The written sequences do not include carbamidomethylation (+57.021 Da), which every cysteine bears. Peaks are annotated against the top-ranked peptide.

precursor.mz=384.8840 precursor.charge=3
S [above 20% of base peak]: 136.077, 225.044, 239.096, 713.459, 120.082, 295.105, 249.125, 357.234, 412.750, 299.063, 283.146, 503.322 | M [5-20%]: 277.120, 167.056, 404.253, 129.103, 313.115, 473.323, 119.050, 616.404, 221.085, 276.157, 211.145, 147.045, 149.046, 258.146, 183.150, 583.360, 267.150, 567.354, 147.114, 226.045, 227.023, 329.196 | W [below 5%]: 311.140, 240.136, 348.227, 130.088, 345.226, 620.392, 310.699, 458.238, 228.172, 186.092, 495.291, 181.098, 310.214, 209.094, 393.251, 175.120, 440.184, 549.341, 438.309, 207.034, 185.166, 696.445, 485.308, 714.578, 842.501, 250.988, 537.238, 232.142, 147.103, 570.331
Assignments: y2+ = 276.16, y3+ = 404.25, y4+ = 503.32, y5+ = 616.40, y6+ = 713.46, y6++ = 357.23, y7+ = 842.50, y8++ = 495.29, b2+ = 311.14, b3+ = 440.18, b4+ = 537.24, y2-H2O+ = 258.15, y4-H2O+ = 485.31, y6-H2O++ = 348.23, y7-H2O++ = 412.75, a2+ = 283.15, PL-CO internal = 183.15, PL internal = 211.15, VK internal = 228.17, FE-CO internal = 249.13, FE internal = 277.12, PLV internal = 310.21, PLVK internal = 438.31, Imm-F = 120.08, Imm-Y = 136.08
First choice: YFEPLVKKE
Est. probability: 99%
Elemental formula: C56H85N11O15; Calculated mass: 1151.6227 Da; Precursor mass error: +6.5 ppm

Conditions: The sample was taken from Homo sapiens. Fragmentation | HCD.